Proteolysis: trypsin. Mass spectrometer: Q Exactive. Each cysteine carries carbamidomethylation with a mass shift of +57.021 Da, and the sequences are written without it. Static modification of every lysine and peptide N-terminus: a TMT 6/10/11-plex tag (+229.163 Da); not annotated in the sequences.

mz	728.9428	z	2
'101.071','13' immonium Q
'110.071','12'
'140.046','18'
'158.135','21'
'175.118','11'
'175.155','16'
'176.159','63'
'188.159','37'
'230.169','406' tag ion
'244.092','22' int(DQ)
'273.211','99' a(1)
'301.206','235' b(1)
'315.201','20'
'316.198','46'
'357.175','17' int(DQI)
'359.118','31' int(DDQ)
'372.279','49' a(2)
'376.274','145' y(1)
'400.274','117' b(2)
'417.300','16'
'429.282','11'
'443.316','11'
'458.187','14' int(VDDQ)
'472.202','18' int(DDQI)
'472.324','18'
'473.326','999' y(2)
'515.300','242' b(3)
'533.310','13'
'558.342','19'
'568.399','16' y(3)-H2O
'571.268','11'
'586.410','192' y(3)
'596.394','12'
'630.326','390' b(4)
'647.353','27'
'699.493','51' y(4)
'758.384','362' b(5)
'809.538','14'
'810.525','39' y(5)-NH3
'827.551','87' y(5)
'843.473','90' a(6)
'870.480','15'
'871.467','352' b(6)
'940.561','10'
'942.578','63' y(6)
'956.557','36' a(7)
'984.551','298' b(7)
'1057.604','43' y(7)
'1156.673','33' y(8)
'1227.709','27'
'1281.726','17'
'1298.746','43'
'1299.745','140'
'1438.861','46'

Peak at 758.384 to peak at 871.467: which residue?
Here the gap is 113.083, a match for leucine or isoleucine (L/I) with its residue mass of 113.084.

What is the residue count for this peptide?
The peptide is 9 residues long.

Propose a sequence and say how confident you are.
AVDDQILPK 0.99

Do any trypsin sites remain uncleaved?
Zero missed sites.

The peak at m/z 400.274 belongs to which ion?
At m/z 400.274: b(2), corresponding to the first 2 residues (AV), charge 1+.

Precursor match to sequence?
Against the calculated m/z of 728.9424, the error is +0.5 ppm.